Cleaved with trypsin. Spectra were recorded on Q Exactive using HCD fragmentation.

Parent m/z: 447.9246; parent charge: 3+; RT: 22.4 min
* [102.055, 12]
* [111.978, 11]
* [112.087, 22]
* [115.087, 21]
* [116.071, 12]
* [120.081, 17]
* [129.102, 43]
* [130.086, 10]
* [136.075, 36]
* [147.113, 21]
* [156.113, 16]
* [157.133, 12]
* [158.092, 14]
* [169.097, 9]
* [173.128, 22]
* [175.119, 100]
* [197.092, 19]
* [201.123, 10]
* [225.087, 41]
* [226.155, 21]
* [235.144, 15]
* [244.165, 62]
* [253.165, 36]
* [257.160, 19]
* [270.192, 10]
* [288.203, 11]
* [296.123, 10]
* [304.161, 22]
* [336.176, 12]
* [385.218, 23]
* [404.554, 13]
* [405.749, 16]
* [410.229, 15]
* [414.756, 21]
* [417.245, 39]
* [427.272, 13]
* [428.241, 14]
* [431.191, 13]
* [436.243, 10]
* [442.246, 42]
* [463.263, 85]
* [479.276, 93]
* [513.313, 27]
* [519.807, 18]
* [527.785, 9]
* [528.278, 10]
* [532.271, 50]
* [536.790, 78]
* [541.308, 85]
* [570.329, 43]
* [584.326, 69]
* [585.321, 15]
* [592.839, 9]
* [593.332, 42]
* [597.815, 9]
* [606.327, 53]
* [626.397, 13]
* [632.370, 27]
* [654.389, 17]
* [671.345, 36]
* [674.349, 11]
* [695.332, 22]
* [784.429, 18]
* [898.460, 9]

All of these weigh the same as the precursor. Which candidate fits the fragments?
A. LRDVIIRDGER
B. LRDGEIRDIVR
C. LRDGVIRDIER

Final answer: C, LRDGVIRDIER.

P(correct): 99%
Explained peaks: 102.06 is imm(E), 112.09 is imm(R-NH3), 158.09 is y1-NH3, 175.12 is y1, 253.17 is b2-NH3, 270.19 is b2, 304.16 is y2, 336.18 is y5-NH3^2, 385.22 is b3, 405.75 is b7^2, 410.23 is y10^3, 417.25 is y3, 463.26 is b8^2, 479.28 is y8^2, 513.31 is a5, 519.81 is b9^2, 527.79 is y9-H2O^2, 528.28 is y9-NH3^2, 532.27 is y4, 536.79 is y9^2, 541.31 is b5, 584.33 is b10^2, 606.33 is y10-NH3^2, 626.40 is a6, 654.39 is b6, 671.35 is y5-NH3, 784.43 is y6-NH3